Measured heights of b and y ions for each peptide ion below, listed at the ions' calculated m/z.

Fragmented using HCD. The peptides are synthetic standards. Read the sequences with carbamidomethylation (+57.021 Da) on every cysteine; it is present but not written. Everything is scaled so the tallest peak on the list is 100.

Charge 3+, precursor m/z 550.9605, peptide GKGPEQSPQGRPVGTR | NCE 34
175.119,3 y1
186.124,16 b2
243.145,3 b3
371.720,1 y7++
484.275,9 y9++
527.791,16 y10++
529.309,5 y5
591.821,16 y11++
656.342,12 y12++
704.868,32 y13++
733.379,100 y14++

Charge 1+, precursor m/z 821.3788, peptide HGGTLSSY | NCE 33
182.081,9 y1
195.088,100 b2
252.109,36 b3
269.113,9 y2
353.157,82 b4
356.145,11 y3
466.241,80 b5
469.229,4 y4
553.273,48 b6
570.277,1 y5
627.298,4 y6
640.305,26 b7
684.320,5 y7

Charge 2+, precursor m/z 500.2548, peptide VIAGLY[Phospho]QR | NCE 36
175.119,12 y1
213.160,20 b2
284.197,1 b3
303.178,4 y2
330.149,2 y4++
341.218,1 b4
358.660,2 y5++
394.179,1 y6++
546.207,14 y3
659.291,7 y4
716.313,37 y5
787.350,100 y6
900.434,5 y7

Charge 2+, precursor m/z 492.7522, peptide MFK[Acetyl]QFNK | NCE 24
147.113,18 y1
261.156,10 y2
279.116,24 b2
353.698,7 y5++
408.224,11 y3
427.232,28 y6++
449.222,25 b3
536.283,23 y4
577.280,8 b4
706.388,100 y5
724.349,5 b5
838.392,2 b6
853.457,60 y6

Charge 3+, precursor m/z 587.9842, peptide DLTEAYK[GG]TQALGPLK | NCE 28
147.113,14 y1
229.118,55 b2
260.197,2 y2
264.181,2 y5++
330.166,18 b3
357.250,14 y3
363.729,2 y7++
414.271,58 y4
459.209,8 b4
468.227,2 b7++
518.751,1 b8++
527.355,37 y5
530.246,10 b5
535.322,28 y9++
582.780,1 b9++
598.392,64 y6
616.854,51 y10++
618.299,2 b10++
652.372,53 y11++
693.309,6 b6
716.893,22 y12++
726.451,29 y7
767.417,100 y13++
827.499,60 y8
935.447,3 b7
1036.495,1 b8
1069.636,13 y9
1232.700,5 y10
1303.737,5 y11

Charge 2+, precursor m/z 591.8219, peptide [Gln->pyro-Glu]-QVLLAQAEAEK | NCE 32
147.113,17 y1
211.108,2 b2
276.155,6 y2
324.192,41 b3
338.169,2 y6++
347.193,16 y3
373.688,2 y7++
430.230,3 y8++
437.276,25 b4
476.235,11 y4
508.313,6 b5
547.272,30 y5
675.331,37 y6
707.409,2 b7
746.368,100 y7
859.452,23 y8
972.536,2 y9

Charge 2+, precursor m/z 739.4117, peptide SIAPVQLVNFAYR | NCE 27
175.119,3 y1
201.123,23 b2
272.160,11 b3
338.182,5 y2
369.213,3 b4
409.219,4 y3
468.282,2 b5
505.775,5 y8++
555.309,2 y9++
556.288,4 y4
596.340,2 b6
603.835,100 y10++
639.354,58 y11++
670.331,19 y5
709.424,2 b7
769.399,26 y6
882.483,26 y7
1010.542,37 y8
1109.610,10 y9
1206.663,39 y10
1277.700,10 y11

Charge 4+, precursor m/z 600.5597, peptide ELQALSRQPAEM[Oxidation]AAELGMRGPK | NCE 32
147.113,11 y1
243.134,26 b2
244.166,12 y2
301.187,9 y3
323.179,5 y6++
371.193,9 b3
379.721,24 y7++
442.230,5 b4
457.288,7 y4
463.756,3 b8++
479.761,16 y9++
491.911,19 y14+++
515.279,22 y10++
586.631,7 y16+++
588.329,22 y5
588.797,15 y11++
612.323,7 b11++
615.642,95 y17+++
645.350,78 y6
653.336,89 y18+++
677.015,100 y19+++
688.837,14 y13++
719.702,43 y20+++
737.363,36 y14++
757.396,8 y21+++
758.434,46 y7
801.392,7 y15++
887.477,46 y8
922.959,8 y17++
958.514,27 y9
979.501,5 y18++
1015.020,5 y19++
1029.551,18 y10

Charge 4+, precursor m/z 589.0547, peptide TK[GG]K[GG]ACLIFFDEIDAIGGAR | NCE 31
175.119,6 y1
237.145,5 y5++
303.178,9 y3
344.193,4 b2
360.199,100 y4
465.745,4 b6++
473.283,27 y5
522.287,5 b7++
544.320,18 y6
586.331,3 b3
595.821,5 b8++
657.368,4 b4
659.347,37 y7
669.355,6 b9++
726.869,13 b10++
772.431,4 y8
791.390,29 b11++
817.398,3 b5
847.932,3 b12++
848.922,3 y15++
884.440,3 y16++
901.474,1 y9
905.446,9 b13++
930.483,5 b6
940.964,3 b14++
1043.567,13 b7
1190.635,4 b8

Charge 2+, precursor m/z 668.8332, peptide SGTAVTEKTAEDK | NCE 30
145.061,2 b2
147.113,14 y1
246.108,23 b3
262.140,31 y2
317.146,34 b4
391.182,3 y3
416.214,14 b5
461.230,6 y8++
462.219,8 y4
510.764,13 y9++
546.283,25 y10++
563.267,14 y5
596.806,17 y11++
625.317,11 y12++
646.304,2 b7
691.362,15 y6
820.405,19 y7
875.447,2 b9
921.452,100 y8
946.484,3 b10
1020.521,39 y9
1075.527,15 b11
1091.558,10 y10
1190.554,10 b12

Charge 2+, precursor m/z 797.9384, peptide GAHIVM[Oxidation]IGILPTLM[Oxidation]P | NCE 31
116.071,14 y1
263.106,45 y2
266.125,22 b3
376.190,5 y3
379.209,18 b4
398.213,8 b8++
454.755,14 b9++
477.238,3 y4
478.277,19 b5
511.297,12 b10++
559.823,4 b11++
574.291,30 y5
610.347,7 b12++
625.313,21 b6
687.375,6 y6
738.397,25 b7
795.418,27 b8
908.502,72 b9
1021.586,100 b10
1219.687,10 b12
1332.771,7 b13

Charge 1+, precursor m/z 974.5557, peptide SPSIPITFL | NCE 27
185.092,2 b2
272.124,5 b3
380.218,8 y3
385.208,9 b4
482.261,3 b5
590.355,100 y5
595.345,10 b6
696.393,7 b7
703.439,4 y6
843.461,6 b8